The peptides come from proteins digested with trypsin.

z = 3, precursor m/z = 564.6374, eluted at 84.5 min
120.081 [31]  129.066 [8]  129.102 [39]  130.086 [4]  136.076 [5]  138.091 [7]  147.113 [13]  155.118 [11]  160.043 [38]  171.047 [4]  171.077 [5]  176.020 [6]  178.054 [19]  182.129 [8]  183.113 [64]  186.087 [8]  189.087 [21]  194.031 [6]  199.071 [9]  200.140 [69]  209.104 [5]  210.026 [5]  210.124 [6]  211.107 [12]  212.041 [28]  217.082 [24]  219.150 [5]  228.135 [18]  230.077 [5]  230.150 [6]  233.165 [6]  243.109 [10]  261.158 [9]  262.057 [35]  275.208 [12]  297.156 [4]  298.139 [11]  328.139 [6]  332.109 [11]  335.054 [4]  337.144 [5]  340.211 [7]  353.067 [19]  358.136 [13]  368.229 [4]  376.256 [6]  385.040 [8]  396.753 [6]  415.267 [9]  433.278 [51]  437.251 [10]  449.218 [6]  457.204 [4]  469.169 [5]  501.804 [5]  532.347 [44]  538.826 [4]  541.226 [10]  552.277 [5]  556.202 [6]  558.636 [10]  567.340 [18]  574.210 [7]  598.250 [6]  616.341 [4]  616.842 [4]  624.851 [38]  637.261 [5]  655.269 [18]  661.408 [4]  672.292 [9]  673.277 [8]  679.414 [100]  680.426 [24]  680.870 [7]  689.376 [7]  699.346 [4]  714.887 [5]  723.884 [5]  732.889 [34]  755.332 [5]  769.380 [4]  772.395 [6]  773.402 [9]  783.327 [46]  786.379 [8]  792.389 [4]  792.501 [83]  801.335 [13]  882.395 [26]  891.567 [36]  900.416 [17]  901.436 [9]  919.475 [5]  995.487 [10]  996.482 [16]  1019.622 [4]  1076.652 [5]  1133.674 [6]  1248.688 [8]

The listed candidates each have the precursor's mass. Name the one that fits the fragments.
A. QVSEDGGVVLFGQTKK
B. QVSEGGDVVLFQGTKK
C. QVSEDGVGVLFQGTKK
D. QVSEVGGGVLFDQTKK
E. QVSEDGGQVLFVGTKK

Candidate E, QVSEDGGQVLFVGTKK.

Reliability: 99%
Ion assignments: imm(F) = 120.081, y1-H2O = 129.102, y1-NH3 = 130.086, y1 = 147.113, int GQ = 186.087, int SE-CO = 189.087, int SE-H2O = 199.071, a2 = 200.140, b2-H2O = 210.124, b2-NH3 = 211.107, int SE = 217.082, b2 = 228.135, int DGG = 230.077, int TK = 230.150, int LF-CO = 233.165, int GGQ = 243.109, int LF = 261.158, y2 = 275.208, b3-H2O = 297.156, b3-NH3 = 298.139, int SED = 332.109, y6++ = 340.211, int DGGQ = 358.136, y3 = 376.256, y7++ = 396.753, y4-H2O = 415.267, y4 = 433.278, y9-NH3++ = 501.804, y5 = 532.347, y10++ = 538.826, b5-H2O = 541.226, precursor-H2O+++ = 558.636, y11++ = 567.340, b6-H2O = 598.250, y12-NH3++ = 616.341, y12-NH3++ M+1 = 616.842, y12++ = 624.851, b7-H2O = 655.269, y6-H2O = 661.408, b7 = 673.277, y6 = 679.414, y13++ = 689.376, y14-H2O++ = 723.884, y14++ = 732.889, b15++ = 773.402, b8-H2O = 783.327, y7 = 792.501, b8 = 801.335, b9-H2O = 882.395, y8 = 891.567, b9 = 900.416, b10-H2O = 995.487, y9 = 1019.622, y10 = 1076.652, y11 = 1133.674, y12 = 1248.688